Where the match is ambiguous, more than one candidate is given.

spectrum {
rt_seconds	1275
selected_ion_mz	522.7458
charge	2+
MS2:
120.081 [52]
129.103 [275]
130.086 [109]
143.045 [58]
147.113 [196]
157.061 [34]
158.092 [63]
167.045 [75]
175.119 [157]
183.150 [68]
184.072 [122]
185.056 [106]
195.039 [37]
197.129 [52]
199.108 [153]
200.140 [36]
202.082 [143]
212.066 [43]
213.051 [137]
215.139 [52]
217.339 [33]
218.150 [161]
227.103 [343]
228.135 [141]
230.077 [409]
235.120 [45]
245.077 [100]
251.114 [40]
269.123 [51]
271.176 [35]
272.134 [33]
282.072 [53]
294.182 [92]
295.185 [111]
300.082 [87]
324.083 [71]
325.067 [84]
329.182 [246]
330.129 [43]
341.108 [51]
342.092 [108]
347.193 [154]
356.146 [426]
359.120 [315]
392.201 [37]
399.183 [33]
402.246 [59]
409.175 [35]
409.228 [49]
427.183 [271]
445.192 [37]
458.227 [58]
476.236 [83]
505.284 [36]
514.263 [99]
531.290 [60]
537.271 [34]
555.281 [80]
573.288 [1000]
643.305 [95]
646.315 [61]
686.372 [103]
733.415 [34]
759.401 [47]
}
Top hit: NDEIPEEAK
Chance of being right: 99%
Also possible: -
Modifications: none | Theoretical neutral mass: 1043.4771 Da | Share of listed intensity explained: 67% | Precursor neutral mass: 1043.477 Da | Stretches of unproven order: N1-D2
Fragment matches: 573.288 is y5, 356.146 is internal PEE, 230.077 is b2, 227.103 is internal PE, 359.120 is b3, 129.103 is y1-H2O, 427.183 is internal PEEA, 329.182 is y3-H2O, 147.113 is y1, 218.150 is y2, 347.193 is y3, 199.108 is internal PE-CO, 202.082 is a2, 213.051 is b2-NH3, 130.086 is y1-NH3, 342.092 is b3-NH3, 686.372 is y6, 245.077 is internal DE, 476.236 is y4, 555.281 is y5-H2O, 458.227 is y4-H2O, 341.108 is b3-H2O, 212.066 is b2-H2O, 330.129 is internal EEA, 200.140 is y2-H2O
Likely also present: ERLDEINR, charge 2, m/z 522.78; its peaks: 175.119 is y1, 402.246 is y3, 514.263 is b4, 531.290 is y4, 643.305 is b5, 646.315 is y5, 759.401 is y6

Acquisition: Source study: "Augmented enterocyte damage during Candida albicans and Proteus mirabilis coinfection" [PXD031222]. Organisms in this study: Candida albicans and Proteus mirabilis HI4320. Sample details: strain: HI4320; medium: KBM cell culture medium; treatment: none (unconditioned medium); time: 5 h. Digest: trypsin. Analysis was carried out on Q Exactive HF.